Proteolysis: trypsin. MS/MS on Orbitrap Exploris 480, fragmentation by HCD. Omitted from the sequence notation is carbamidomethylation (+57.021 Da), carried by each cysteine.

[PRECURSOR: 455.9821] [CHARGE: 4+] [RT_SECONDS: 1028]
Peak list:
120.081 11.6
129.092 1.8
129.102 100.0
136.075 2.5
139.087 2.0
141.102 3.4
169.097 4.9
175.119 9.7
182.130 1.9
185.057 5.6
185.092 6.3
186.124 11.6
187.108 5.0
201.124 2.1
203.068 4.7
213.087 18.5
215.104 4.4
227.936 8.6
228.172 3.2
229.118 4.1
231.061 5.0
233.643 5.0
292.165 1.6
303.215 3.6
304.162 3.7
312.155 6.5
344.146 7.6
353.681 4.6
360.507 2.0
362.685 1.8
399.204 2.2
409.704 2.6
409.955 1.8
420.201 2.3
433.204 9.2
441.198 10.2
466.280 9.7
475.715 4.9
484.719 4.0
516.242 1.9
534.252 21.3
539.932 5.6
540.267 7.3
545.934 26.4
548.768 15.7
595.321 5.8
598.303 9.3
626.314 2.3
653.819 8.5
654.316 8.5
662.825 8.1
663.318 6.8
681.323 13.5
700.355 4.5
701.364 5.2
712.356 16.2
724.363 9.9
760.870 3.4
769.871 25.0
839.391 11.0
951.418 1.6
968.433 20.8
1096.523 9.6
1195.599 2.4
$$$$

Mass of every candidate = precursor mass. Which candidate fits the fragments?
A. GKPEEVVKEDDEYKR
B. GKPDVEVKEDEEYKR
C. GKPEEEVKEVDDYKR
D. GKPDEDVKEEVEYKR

B. Matched b and y ions stand at 8 for A, 22 for B, 7 for C and 9 for D.

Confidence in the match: almost certain, 99%
Fragment annotation: 136.075 (Imm-Y), 169.097 (b2-NH3), 175.119 (y1), 185.092 (internal-PD-CO), 186.124 (b2), 187.108 (internal-DV-CO), 201.124 (internal-VE-CO), 213.087 (internal-PD), 215.104 (internal-DV), 228.172 (internal-VK), 229.118 (internal-VE), 233.643 (y3++), 292.165 (internal-YK), 303.215 (y2), 312.155 (internal-PDV), 344.146 (internal-DVE), 353.681 (y5-H2O++), 362.685 (y5++), 399.204 (y9+++), 409.704 (y13++++), 409.955 (y13++++ M+1), 420.201 (y6++), 441.198 (internal-PDVE), 466.280 (y3), 475.715 (y7-H2O++), 484.719 (y7++), 540.267 (b10-H2O++), 545.934 (y13+++), 548.768 (y8++), 595.321 (y4), 598.303 (y9++), 626.314 (b6), 653.819 (y10-H2O++), 654.316 (y10-NH3++), 662.825 (y10++), 712.356 (y11++), 724.363 (y5), 760.870 (y12-H2O++), 769.871 (y12++), 839.391 (y6), 968.433 (y7), 1096.523 (y8), 1195.599 (y9)